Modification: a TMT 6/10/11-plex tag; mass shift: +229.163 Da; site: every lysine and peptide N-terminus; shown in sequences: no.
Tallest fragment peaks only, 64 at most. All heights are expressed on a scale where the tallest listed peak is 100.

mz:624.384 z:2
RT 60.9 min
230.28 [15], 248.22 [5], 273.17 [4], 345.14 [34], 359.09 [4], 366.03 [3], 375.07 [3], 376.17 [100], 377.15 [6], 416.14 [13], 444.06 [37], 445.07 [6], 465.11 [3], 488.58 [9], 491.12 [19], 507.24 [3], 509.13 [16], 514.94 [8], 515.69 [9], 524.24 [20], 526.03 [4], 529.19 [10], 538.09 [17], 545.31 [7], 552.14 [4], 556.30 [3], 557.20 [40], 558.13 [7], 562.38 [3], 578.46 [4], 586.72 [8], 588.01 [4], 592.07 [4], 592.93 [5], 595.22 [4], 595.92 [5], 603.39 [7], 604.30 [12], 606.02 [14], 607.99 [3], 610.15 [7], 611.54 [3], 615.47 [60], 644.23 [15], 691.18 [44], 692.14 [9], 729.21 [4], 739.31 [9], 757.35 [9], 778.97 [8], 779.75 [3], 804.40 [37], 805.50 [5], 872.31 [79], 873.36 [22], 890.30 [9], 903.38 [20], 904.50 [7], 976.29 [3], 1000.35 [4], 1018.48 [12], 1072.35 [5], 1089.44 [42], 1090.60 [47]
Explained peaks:
376.17 y1
491.12 y2
604.30 y3
691.18 y4
804.40 y5
903.38 y6
345.14 b1
444.06 b2
557.20 b3
644.23 b4
757.35 b5
872.31 b6
359.09 y1-17
739.31 b5-18
416.14 a2
529.19 a3
615.47 parent-18(2+)
377.15 y1 iso1
445.07 b2 iso1
558.13 b3 iso1
692.14 y4 iso1
805.50 y5 iso1
873.36 b6 iso1
904.50 y6 iso1
Proposed peptide: DVISIDK
Probability: 99%
Next best: none
Mods: only the fixed ones
Elemental formula: C50[13C]8H100N10[15N]2O17
Theoretical neutral mass: 1246.7538 Da
Cleavages seen: 6 of 6
Protein: Small ribosomal subunit protein eS4, X isoform (RPS4X, P62701)
Species: Homo sapiens
Neutral mass: 1246.753 Da
Termini: one end was not made by the enzyme
Order not fixed by the main ion series: none

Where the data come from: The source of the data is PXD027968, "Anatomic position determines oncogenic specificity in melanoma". Source organism: Homo sapiens. Recorded for this sample: strain: WM3918; material: melanoma cells; genotype: CRKL overexpression; extract: anti-V5 immunoprecipitation; multiplexed groups: V5-tagged CRKL bait (6 replicates) and untagged CRKL control (5 replicates). Proteins were digested with trypsin. The measurements used Orbitrap Fusion Lumos as the mass spectrometer and CID for fragmentation. MS2 resolution: low (0.5 m/z tolerance).